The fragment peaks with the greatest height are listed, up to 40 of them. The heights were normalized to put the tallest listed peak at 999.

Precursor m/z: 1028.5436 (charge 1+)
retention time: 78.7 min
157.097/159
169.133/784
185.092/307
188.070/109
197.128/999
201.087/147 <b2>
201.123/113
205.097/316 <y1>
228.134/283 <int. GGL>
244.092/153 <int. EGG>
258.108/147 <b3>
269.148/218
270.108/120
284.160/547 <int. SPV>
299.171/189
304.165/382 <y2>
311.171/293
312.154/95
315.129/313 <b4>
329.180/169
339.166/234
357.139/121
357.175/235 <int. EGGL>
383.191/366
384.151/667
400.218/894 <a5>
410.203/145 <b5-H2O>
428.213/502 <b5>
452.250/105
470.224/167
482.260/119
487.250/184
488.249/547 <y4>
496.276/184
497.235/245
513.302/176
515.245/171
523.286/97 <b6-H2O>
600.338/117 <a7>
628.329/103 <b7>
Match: AEGGLISPVW
Probability correct: 99%
Error: +2.4 ppm
Explained intensity: 44%
Bond coverage: 8 of 9
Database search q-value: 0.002

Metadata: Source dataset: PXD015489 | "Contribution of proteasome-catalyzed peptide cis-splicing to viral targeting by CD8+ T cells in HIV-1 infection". Origin (species): Homo sapiens. Sample details: strain: C8166; material: T cell line cells; treatment: uninfected; extract: HLA class I-bound peptides (W6/32 immunoprecipitation). The samples were not digested with a protease. Instrument used: Orbitrap Fusion Lumos.